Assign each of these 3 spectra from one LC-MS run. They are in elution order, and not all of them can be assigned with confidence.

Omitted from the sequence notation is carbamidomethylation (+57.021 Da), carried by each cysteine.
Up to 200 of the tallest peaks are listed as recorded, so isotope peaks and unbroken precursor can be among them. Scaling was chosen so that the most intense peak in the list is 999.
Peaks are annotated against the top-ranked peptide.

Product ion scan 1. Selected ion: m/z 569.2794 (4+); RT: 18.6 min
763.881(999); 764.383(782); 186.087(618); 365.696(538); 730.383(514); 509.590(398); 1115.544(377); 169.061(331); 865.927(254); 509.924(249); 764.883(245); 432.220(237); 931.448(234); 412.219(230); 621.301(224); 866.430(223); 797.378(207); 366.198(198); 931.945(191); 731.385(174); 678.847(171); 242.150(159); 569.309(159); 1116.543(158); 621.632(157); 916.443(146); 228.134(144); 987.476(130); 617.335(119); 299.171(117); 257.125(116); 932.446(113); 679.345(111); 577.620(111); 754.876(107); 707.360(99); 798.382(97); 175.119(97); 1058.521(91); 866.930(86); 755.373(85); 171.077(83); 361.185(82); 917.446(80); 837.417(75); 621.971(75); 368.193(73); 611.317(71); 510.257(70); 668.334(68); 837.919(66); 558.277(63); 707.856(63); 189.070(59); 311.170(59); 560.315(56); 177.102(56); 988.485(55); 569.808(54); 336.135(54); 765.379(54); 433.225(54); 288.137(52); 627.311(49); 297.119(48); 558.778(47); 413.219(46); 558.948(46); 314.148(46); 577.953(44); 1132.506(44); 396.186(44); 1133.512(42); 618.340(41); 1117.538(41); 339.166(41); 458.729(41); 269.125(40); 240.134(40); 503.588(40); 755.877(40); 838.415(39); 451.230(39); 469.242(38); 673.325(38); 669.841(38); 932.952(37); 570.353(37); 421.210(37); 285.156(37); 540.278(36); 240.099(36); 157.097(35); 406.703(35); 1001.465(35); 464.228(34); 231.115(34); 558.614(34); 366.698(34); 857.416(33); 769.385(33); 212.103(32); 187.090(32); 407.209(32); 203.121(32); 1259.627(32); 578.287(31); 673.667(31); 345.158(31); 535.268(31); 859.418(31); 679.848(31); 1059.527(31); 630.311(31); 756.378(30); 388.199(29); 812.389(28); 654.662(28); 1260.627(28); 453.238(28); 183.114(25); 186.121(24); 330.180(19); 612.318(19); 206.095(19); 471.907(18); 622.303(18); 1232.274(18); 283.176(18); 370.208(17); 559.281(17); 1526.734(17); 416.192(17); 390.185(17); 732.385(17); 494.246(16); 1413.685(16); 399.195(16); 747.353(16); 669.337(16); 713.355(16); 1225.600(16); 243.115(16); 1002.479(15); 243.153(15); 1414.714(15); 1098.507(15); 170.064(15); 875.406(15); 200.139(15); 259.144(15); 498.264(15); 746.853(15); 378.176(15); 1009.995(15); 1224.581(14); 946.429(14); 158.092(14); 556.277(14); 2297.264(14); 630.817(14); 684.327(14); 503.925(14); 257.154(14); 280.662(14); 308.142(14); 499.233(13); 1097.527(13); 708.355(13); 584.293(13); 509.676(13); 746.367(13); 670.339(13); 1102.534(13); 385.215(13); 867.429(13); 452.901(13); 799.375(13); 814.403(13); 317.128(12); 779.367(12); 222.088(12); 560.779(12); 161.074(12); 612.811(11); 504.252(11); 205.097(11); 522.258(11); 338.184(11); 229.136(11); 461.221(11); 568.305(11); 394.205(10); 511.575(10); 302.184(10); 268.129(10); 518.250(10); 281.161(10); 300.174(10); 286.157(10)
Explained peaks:
175.119  y1 +R
361.185  y3 +GE
432.220  y4 +A
560.315  y5 +K
280.662  y5++
617.335  y6 +G
730.383  y7 +P[Oxidation]
365.696  y7++
916.443  y9 +GE
458.729  y9++
987.476  y10 +A
494.246  y10++
1058.521  y11 +A
1115.544  y12 +G
558.277  y12++
678.847  y14++ +P[Oxidation]K
452.901  y14+++
707.360  y15++ +G
471.907  y15+++
763.881  y16++ +P[Oxidation]
509.590  y16+++
837.417  y17++ +F
865.927  y18++ +G
577.620  y18+++
931.448  y19++ +M
621.301  y19+++
673.325  y21+++ +GV
186.087  b2 +GQ
257.125  b3 +A
314.148  b4 +G
713.355  y7-NH3
421.210  y8-H2O++
1097.527  y12-H2O
1098.507  y12-NH3
669.841  y14-H2O++
754.876  y16-H2O++
857.416  y18-NH3++
169.061  b2-NH3
240.099  b3-NH3
297.119  b4-NH3
396.186  b5-NH3
158.092  a2
157.097  int. GV
161.074  int. MG-CO
171.077  int. P[Oxidation]G
177.102  int. GF-CO
189.070  int. MG
200.139  int. KA
203.121  int. VM-CO
205.097  int. GF
228.134  int. AGV
231.115  int. VM
242.150  int. P[Oxidation]K
288.137  int. GVM
299.171  int. GP[Oxidation]K
336.135  int. MGF
345.158  int. GVMG
370.208  int. P[Oxidation]KGA
412.219  int. P[Oxidation]GP[Oxidation]K
469.242  int. P[Oxidation]GP[Oxidation]KG
498.264  int. P[Oxidation]KGAAG
540.278  int. P[Oxidation]GP[Oxidation]KGA
170.064  b2-NH3 isotope
187.090  b2 isotope
229.136  int. AGV isotope
243.153  int. P[Oxidation]K isotope
281.161  y5++ isotope
300.174  int. GP[Oxidation]K isotope
366.198  y7++ isotope
366.698  y7++ 2nd isotope
413.219  int. P[Oxidation]GP[Oxidation]K isotope
433.225  y4 isotope
509.924  y16+++ isotope
510.257  y16+++ 2nd isotope
558.778  y12++ isotope
559.281  y12++ 2nd isotope
577.953  y18+++ isotope
578.287  y18+++ 2nd isotope
618.340  y6 isotope
621.632  y19+++ isotope
621.971  y19+++ 2nd isotope
622.303  y19+++ 3rd isotope
670.339  y14-H2O++ isotope
679.345  y14++ isotope
679.848  y14++ 2nd isotope
707.856  y15++ isotope
708.355  y15++ 2nd isotope
731.385  y7 isotope
732.385  y7 2nd isotope
755.373  y16-H2O++ isotope
755.877  y16-H2O++ 2nd isotope
756.378  y16-H2O++ 3rd isotope
764.383  y16++ isotope
764.883  y16++ 2nd isotope
765.379  y16++ 3rd isotope
837.919  y17++ isotope
838.415  y17++ 2nd isotope
866.430  y18++ isotope
866.930  y18++ 2nd isotope
867.429  y18++ 3rd isotope
917.446  y9 isotope
931.945  y19++ isotope
932.446  y19++ 2nd isotope
932.952  y19++ 3rd isotope
988.485  y10 isotope
1059.527  y11 isotope
1116.543  y12 isotope
1117.538  y12 2nd isotope
Match: GQAGVMGFP[Oxidation]GP[Oxidation]KGAAGEP[Oxidation]GKAGER
ID confidence: 0.75
Observed mass: 2273.088 Da

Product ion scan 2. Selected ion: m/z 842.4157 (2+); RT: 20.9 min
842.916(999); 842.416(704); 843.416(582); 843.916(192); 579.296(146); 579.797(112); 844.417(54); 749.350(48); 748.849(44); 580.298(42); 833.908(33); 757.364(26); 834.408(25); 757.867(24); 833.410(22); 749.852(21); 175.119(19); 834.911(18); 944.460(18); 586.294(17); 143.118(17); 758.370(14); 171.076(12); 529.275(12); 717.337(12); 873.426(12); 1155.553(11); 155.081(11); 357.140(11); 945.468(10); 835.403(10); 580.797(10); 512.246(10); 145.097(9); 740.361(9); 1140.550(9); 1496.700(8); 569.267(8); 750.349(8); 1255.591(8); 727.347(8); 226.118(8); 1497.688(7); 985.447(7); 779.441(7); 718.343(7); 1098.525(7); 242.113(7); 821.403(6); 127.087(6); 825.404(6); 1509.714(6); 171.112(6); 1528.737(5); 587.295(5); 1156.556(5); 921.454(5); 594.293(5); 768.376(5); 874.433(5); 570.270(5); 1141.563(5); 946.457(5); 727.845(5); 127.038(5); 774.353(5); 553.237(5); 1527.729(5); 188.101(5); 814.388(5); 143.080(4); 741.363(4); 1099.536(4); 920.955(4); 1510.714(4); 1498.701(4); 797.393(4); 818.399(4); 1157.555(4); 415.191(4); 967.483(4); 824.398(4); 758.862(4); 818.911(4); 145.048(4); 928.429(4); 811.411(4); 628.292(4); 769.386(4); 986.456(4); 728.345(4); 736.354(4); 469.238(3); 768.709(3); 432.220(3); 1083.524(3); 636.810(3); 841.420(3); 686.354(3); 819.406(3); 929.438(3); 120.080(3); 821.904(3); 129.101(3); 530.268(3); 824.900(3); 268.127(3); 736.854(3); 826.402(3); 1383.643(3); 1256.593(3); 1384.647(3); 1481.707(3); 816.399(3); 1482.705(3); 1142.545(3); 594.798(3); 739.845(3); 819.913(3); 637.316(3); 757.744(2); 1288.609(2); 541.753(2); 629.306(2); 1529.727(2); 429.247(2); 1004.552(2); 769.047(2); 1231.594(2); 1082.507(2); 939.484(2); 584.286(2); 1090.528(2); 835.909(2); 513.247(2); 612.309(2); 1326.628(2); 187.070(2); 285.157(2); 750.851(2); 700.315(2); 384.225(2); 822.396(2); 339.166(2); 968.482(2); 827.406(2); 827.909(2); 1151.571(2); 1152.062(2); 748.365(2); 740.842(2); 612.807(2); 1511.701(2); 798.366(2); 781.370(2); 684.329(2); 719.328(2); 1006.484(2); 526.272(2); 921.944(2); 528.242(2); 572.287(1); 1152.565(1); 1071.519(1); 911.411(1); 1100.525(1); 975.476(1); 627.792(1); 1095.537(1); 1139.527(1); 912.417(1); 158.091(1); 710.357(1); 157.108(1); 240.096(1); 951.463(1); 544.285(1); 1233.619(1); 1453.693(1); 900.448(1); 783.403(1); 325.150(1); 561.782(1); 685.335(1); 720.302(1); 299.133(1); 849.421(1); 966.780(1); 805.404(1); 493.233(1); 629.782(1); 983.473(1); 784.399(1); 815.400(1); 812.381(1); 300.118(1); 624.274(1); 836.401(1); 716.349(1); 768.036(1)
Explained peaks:
175.119  y1 +R
432.220  y4 +P[Oxidation]GS
529.275  y5 +P
586.294  y6 +G
717.337  y7 +M
816.399  y8 +V
873.426  y9 +G
944.460  y10 +A
579.296  y12++ +GR
636.810  y13++ +D
757.364  y16++ +P[Oxidation]GA
171.112  b2 +GL
740.361  b8
811.411  b9 +A
967.483  b11 +GV
1098.525  b12 +M
1155.553  b13 +G
1509.714  b17
157.108  y1-H2O
158.091  y1-NH3
415.191  y4-NH3
512.246  y5-NH3
569.267  y6-NH3
700.315  y7-NH3
1083.524  y11-NH3
1140.550  y12-NH3
1255.591  y13-NH3
627.792  y13-H2O++
628.292  y13-NH3++
1326.628  y14-NH3
1383.643  y15-NH3
1496.700  y16-NH3
748.365  y16-H2O++
748.849  y16-NH3++
805.404  y17-NH3++
143.118  a2
1481.707  a17
833.410  precursor-H2O++
833.908  precursor-NH3++
842.416  precursor++
127.087  int. GP-CO
143.080  int. P[Oxidation]G-CO
155.081  int. GP
171.076  int. P[Oxidation]G
187.070  int. AD
242.113  int. P[Oxidation]GA
268.127  int. GPP[Oxidation]
325.150  int. GPP[Oxidation]G
357.140  int. P[Oxidation]GAD
513.247  y5-NH3 isotope
570.270  y6-NH3 isotope
579.797  y12++ isotope
580.298  y12++ 2nd isotope
580.797  y12++ 3rd isotope
587.295  y6 isotope
637.316  y13++ isotope
718.343  y7 isotope
741.363  b8 isotope
749.350  y16-NH3++ isotope
749.852  y16-NH3++ 2nd isotope
750.349  y16-NH3++ 3rd isotope
757.867  y16++ isotope
758.370  y16++ 2nd isotope
834.408  precursor-NH3++ isotope
834.911  precursor-NH3++ 2nd isotope
842.916  precursor++ isotope
843.416  precursor++ 2nd isotope
843.916  precursor++ 3rd isotope
874.433  y9 isotope
945.468  y10 isotope
968.482  b11 isotope
1099.536  b12 isotope
1141.563  y12-NH3 isotope
1156.556  b13 isotope
1157.555  b13 2nd isotope
1256.593  y13-NH3 isotope
1384.647  y15-NH3 isotope
1482.705  a17 isotope
1510.714  b17 isotope
Match: GLP[Oxidation]GADGRAGVMGPP[Oxidation]GSR
ID confidence: 0.75
Observed mass: 1682.817 Da

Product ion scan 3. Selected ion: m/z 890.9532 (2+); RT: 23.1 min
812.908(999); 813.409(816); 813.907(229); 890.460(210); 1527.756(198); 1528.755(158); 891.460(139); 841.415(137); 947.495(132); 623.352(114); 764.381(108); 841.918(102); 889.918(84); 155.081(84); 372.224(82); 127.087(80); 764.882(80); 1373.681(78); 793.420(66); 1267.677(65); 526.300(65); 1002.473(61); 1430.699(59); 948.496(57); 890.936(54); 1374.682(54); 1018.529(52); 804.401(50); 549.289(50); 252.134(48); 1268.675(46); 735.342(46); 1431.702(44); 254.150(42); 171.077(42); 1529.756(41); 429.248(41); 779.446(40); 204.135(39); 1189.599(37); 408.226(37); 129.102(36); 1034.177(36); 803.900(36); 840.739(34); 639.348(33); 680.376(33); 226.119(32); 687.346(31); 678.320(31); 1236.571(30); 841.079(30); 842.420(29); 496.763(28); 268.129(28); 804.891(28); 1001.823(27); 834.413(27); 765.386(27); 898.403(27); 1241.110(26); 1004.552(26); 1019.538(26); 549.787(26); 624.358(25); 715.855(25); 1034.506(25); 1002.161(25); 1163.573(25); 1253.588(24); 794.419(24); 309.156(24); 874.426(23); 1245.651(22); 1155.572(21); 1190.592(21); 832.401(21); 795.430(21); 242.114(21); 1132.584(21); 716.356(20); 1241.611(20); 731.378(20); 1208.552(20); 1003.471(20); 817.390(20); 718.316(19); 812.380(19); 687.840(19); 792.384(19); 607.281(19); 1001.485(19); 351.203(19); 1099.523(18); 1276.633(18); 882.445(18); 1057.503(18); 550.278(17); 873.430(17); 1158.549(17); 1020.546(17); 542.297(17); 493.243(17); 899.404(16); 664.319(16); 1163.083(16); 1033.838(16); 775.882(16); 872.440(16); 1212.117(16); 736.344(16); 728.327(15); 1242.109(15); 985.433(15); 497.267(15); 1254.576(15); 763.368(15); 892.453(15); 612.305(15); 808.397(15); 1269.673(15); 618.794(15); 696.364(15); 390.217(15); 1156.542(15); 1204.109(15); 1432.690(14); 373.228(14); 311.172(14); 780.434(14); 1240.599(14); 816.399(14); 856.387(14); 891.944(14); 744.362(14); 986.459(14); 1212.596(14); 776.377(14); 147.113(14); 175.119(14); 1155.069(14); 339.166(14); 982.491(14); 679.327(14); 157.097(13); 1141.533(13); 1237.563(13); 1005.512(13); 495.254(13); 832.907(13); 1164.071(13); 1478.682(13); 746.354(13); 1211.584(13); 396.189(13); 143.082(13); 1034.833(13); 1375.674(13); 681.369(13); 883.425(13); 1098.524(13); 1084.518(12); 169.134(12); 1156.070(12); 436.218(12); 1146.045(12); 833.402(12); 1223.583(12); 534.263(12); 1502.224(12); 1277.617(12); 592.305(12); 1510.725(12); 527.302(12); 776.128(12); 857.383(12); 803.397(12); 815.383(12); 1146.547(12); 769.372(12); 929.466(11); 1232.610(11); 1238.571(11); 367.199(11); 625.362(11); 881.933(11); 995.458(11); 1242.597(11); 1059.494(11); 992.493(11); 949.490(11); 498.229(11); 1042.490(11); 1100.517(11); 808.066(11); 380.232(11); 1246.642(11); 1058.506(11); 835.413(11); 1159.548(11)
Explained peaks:
147.113  y1 +K
204.135  y2 +G
372.224  y4 +PA
429.248  y5 +G
526.300  y6 +P
623.352  y7 +P
680.376  y8 +G
793.420  y9 +P[Oxidation]
947.495  y11 +GP
1018.529  y12 +A
1132.584  y13 +N
1189.599  y14 +G
1276.633  y15 +S
1373.681  y16 +P
687.346  y16++
1430.699  y17 +G
715.855  y17++
1527.756  y18 +P
764.381  y18++
812.908  y19++ +P
841.415  y20++ +G
157.097  b2 +VG
254.150  b3 +P
351.203  b4 +P
408.226  b5 +G
592.305  b7 +PS
763.368  b9 +GN
834.413  b10 +A
1158.549  b14
1510.725  y18-NH3
803.900  y19-H2O++
804.401  y19-NH3++
390.217  b5-H2O
746.354  b9-NH3
816.399  b10-H2O
817.390  b10-NH3
873.430  b11-H2O
1084.518  b13-NH3
1141.533  b14-NH3
129.102  a2
380.232  a5
882.445  precursor-NH3++
127.087  int. GP-CO
143.082  int. P[Oxidation]G-CO
155.081  int. GP
171.077  int. P[Oxidation]G
226.119  int. AGP
242.114  int. GPS
252.134  int. GPP
268.129  int. GPP[Oxidation]
309.156  int. GPPG
339.166  int. PGPS
396.189  int. PGPSG
436.218  int. PPGPS
493.243  int. PPGPSG
373.228  y4 isotope
527.302  y6 isotope
624.358  y7 isotope
625.362  y7 2nd isotope
716.356  y17++ isotope
764.882  y18++ isotope
765.386  y18++ 2nd isotope
794.419  y9 isotope
795.430  y9 2nd isotope
813.409  y19++ isotope
813.907  y19++ 2nd isotope
835.413  b10 isotope
841.918  y20++ isotope
842.420  y20++ 2nd isotope
948.496  y11 isotope
1019.538  y12 isotope
1020.546  y12 2nd isotope
1159.548  b14 isotope
1374.682  y16 isotope
1375.674  y16 2nd isotope
1431.702  y17 isotope
1528.755  y18 isotope
1529.756  y18 2nd isotope
Match: VGPPGPSGNAGPP[Oxidation]GPPGPAGK
ID confidence: 0.70
Observed mass: 1779.892 Da

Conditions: The biological source of the sample is Homo sapiens. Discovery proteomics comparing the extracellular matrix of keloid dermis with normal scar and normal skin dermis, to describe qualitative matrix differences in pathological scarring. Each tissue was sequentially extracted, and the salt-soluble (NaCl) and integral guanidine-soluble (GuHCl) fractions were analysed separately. Recorded for this sample: material: dermis (de-epithelialized skin); extract: 4 M guanidine hydrochloride (integral ECM fraction). The digestion used trypsin. Recorded on Q Exactive.